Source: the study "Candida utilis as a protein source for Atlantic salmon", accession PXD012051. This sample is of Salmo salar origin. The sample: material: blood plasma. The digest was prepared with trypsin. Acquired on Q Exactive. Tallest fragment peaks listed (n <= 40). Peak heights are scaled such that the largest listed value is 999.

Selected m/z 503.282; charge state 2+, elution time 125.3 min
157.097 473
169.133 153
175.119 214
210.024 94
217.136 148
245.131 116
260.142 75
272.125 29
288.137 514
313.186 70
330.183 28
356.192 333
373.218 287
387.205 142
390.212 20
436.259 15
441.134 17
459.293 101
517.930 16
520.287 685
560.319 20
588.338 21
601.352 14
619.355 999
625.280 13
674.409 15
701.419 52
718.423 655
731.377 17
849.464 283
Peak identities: [(157.097, "b1"), (175.119, "y1"), (260.142, "a2"), (288.137, "b2"), (330.183, "int(MVV)"), (356.192, "y3-NH3"), (373.218, "y3"), (387.205, "b3"), (520.287, "y4"), (619.355, "y5"), (718.423, "y6"), (849.464, "y7")]
Proposed sequence: [+43.0058]-LMVVFPTR (high)
Modified residues: carbamylation on the N-terminus; Chemical formula: C46H76N12O11S; Explained intensity: 83%; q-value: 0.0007; Protein: Cystein proteinase inhibitor protein salarin (salarin, Q70SU8); Protein's organism: Salmo salar; Precursor neutral mass: 1004.549 Da; Stretches of unproven order: P6-T7